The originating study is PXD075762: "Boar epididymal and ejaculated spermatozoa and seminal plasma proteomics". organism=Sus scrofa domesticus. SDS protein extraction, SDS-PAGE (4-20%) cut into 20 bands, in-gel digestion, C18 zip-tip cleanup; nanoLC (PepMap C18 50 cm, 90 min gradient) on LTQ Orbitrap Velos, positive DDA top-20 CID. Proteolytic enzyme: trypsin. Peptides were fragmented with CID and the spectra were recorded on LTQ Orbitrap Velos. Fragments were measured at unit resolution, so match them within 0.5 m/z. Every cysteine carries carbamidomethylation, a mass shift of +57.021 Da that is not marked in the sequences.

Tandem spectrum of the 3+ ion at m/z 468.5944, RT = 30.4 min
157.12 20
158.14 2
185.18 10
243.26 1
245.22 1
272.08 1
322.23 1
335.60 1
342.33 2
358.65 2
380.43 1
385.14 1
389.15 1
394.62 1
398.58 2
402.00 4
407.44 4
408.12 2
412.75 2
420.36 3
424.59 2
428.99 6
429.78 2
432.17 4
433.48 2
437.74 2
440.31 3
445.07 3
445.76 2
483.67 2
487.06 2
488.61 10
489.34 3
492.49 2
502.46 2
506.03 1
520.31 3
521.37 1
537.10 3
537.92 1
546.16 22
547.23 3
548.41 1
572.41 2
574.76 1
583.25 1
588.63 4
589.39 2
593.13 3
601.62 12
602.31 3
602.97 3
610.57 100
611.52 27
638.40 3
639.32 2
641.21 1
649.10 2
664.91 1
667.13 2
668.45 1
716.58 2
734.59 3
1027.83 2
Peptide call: ALEDLKTLGCRK, probability 99%
Chemical formula: C59H106N18O19S
Calculated mass: 1402.7602 Da
Error: +0.8 ppm
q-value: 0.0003
Observed mass: 1402.761 Da
Annotated peaks: 157.12 [a2]; 185.18 [b2]; 407.44 [y10(3+)]; 488.61 [y8(2+)]; 520.31 [y4]; 546.16 [y9(2+)]; 601.62 [y10-H2O(2+)]; 610.57 [y10(2+)]; 667.13 [y11(2+)]; 734.59 [y6]